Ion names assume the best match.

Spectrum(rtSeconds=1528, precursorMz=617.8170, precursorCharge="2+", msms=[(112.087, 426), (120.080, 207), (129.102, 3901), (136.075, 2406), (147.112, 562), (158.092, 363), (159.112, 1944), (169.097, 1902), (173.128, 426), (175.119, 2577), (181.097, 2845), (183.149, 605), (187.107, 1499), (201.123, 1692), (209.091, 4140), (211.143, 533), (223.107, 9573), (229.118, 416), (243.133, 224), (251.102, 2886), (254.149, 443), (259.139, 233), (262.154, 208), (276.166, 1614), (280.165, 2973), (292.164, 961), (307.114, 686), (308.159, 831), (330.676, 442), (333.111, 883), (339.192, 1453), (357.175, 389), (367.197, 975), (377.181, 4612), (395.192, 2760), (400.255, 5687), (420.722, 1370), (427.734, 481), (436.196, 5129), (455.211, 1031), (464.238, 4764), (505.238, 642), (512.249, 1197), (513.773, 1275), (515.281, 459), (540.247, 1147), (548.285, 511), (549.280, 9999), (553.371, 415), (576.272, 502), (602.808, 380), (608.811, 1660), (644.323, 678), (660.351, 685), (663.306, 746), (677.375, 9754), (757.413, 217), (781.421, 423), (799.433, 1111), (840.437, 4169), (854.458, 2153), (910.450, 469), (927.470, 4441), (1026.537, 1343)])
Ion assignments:
  175.119 y1+
  276.166 y2+
  436.196 y3+
  549.280 y4+
  677.375 y5+
  339.192 y5++
  840.437 y6+
  420.722 y6++
  927.470 y7+
  464.238 y7++
  1026.537 y8+
  513.773 y8++
  209.091 b2+
  308.159 b3+
  395.192 b4+
  799.433 b7+
  158.092 y1-NH3+
  259.139 y2-NH3+
  660.351 y5-NH3+
  330.676 y5-NH3++
  910.450 y7-NH3+
  377.181 b4-H2O+
  540.247 b5-H2O+
  781.421 b7-H2O+
  181.097 a2+
  280.165 a3+
  367.197 a4+
  608.811 p-H2O++
  159.112 VS-CO internal
  169.097 VS-H2O internal
  187.107 VS internal
  223.107 SY-CO internal
  251.102 SY internal
  292.164 YK internal
  112.087 Imm-R-NH3
  136.075 Imm-Y
Top candidate: (pyro)-QPVSYKLC(cam)TR, near certain, 99%
Modified residues: cyclisation to pyroglutamate on the N-terminus and carbamidomethylation on C8
Explained intensity: 78%
Bond coverage: 8 of 9
Order not shown by the fragments: Q1-P2

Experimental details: The sample analysed here came from Homo sapiens. Sample details: material: urine; clinical group: healthy; extract: protein fraction (ultrafiltration retentate, digested); fraction: fraction 3-5; method: LC-MS/MS, Q Exactive. The fragments were produced by HCD.